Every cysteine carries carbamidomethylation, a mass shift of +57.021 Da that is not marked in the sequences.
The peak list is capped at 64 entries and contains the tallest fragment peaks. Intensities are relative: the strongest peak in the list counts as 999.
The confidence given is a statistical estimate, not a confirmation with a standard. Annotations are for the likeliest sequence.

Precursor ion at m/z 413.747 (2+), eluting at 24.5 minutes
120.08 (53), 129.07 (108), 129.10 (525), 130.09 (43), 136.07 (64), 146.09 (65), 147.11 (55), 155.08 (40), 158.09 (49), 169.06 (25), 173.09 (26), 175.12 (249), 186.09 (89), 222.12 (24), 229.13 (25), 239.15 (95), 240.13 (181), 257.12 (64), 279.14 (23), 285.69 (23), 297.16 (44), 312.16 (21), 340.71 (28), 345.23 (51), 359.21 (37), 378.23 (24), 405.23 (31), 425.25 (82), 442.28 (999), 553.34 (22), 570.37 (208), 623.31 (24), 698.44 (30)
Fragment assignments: 175.12 y1 +R, 345.23 y3 +GL, 442.28 y4 +P, 570.37 y5 +K, 285.69 y5²⁺, 698.44 y6 +Q, 378.23 y7²⁺ +G, 129.07 b2 +AG, 257.12 b3 +Q, 158.09 y1-NH3, 425.25 y4-NH3, 553.34 y5-NH3, 229.13 a3, 405.23 parent-NH3²⁺, 155.08 int PG, 186.09 int GQ
Proposed peptide: AGQKPGLR
Posterior probability: 0.99
PTMs: none | Molecular formula: C35H63N13O10 | Theoretical neutral mass: 825.4821 Da | Matched intensity: 61% | Backbone bonds with an ion: 6 of 7 | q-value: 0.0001 | Protein match: Vitamin K-dependent gamma-carboxylase (Ggcx, O88496) | Location: 352-359

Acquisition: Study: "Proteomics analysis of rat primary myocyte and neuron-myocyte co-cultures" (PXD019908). The biological source of the sample is Rattus norvegicus. Protease for the digest: trypsin. Instrument = Q Exactive.